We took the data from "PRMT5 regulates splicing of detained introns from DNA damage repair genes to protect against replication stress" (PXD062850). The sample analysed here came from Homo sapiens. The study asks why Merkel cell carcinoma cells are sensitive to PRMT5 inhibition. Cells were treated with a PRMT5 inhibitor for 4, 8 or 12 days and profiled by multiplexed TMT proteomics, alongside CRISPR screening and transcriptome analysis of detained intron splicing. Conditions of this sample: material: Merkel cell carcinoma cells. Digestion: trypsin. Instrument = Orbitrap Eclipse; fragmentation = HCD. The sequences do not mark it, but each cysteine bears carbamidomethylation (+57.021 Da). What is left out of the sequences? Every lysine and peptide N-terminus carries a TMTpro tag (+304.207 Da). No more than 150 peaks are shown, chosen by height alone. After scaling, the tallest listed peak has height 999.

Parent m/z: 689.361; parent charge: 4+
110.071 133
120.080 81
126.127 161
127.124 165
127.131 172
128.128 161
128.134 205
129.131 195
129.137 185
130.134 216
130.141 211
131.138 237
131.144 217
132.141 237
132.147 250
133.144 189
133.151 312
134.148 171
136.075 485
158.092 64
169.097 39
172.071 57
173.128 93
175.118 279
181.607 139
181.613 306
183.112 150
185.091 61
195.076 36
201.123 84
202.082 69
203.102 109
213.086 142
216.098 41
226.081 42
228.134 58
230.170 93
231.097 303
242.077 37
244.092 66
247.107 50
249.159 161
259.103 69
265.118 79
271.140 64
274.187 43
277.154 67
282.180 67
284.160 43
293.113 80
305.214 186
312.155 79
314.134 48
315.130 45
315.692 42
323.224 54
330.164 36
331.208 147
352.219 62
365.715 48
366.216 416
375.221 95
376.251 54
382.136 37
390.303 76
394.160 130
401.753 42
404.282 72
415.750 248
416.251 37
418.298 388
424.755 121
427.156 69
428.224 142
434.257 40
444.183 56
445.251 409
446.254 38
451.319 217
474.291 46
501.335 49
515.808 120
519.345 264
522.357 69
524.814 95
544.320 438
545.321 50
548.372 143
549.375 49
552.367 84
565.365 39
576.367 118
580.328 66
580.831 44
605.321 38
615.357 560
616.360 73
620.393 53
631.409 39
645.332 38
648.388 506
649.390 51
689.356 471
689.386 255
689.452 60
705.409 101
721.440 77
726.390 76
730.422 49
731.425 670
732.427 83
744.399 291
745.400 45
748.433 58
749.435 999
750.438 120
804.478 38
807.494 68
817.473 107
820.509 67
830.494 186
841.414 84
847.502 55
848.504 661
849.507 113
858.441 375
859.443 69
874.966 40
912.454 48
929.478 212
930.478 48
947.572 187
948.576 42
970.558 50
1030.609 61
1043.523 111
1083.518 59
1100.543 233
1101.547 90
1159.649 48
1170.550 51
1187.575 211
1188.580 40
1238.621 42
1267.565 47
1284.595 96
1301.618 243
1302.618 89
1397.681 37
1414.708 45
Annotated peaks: 175.12 [y1], 274.19 [y2], 331.21 [y3], 445.25 [y4], 544.32 [y5], 615.36 [y6], 744.40 [y7], 858.44 [y8], 929.48 [y9], 1043.52 [y10], 1100.54 [y11], 1187.58 [y12], 1301.62 [y13], 1414.71 [y14], 418.30 [b1], 519.35 [b2], 648.39 [b3], 749.44 [b4], 848.50 [b5], 947.57 [b6], 158.09 [y1-NH3], 428.22 [y4-NH3], 726.39 [y7-H2O], 841.41 [y8-NH3], 912.45 [y9-NH3], 1083.52 [y11-NH3], 1170.55 [y12-NH3], 1284.60 [y13-NH3], 1397.68 [y14-NH3], 501.34 [b2-H2O], 731.43 [b4-H2O], 830.49 [b5-H2O], 1030.61 [b7-H2O], 1159.65 [b8-H2O], 390.30 [a1], 620.39 [a3], 721.44 [a4], 820.51 [a5], 689.36 [parent⁴⁺], 172.07 [internal GN], 173.13 [internal TV-CO], 183.11 [internal TV-H2O], 201.12 [internal TV], 202.08 [internal NS], 203.10 [internal TE-CO], 213.09 [internal TE-H2O], 216.10 [internal NE-CO], 226.08 [internal NE-H2O], 228.13 [internal LN], 231.10 [internal TE], 244.09 [internal NE], 249.16 [internal YL-CO], 259.10 [internal NSG], 265.12 [internal EY-CO], 271.14 [internal VNG], 277.15 [internal YL], 293.11 [internal EY], 312.16 [internal ETV-H2O], 315.13 [internal ANE], 330.16 [internal ETV], 394.16 [internal TEY], 136.08 [imm. Y], 305.21 [tag ion], 126.13 [reporter ion], 127.12 [reporter ion], 127.13 [reporter ion], 128.13 [reporter ion], 128.13 [reporter ion], 129.13 [reporter ion], 129.14 [reporter ion], 130.13 [reporter ion], 130.14 [reporter ion], 131.14 [reporter ion], 131.14 [reporter ion], 132.14 [reporter ion], 132.15 [reporter ion], 133.14 [reporter ion], 133.15 [reporter ion], 134.15 [reporter ion], 446.25 [y4 M+1], 545.32 [y5 M+1], 616.36 [y6 M+1], 649.39 [b3 M+1], 732.43 [b4-H2O M+1], 745.40 [y7 M+1], 750.44 [b4 M+1], 849.51 [b5 M+1], 859.44 [y8 M+1], 930.48 [y9 M+1], 948.58 [b6 M+1], 1101.55 [y11 M+1], 1188.58 [y12 M+1], 1302.62 [y13 M+1]
Possible identities:
- LTETVVTEYLNSGNANEAVNGVR [99%]
Elemental formula: C111[13C]7H193N31[15N]2O42
Matched intensity: 77%
Cleavages seen: 20 of 22
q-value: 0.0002
Species: Homo sapiens
Neutral mass: 2753.415 Da
Residues the ladder does not order: T7-Y9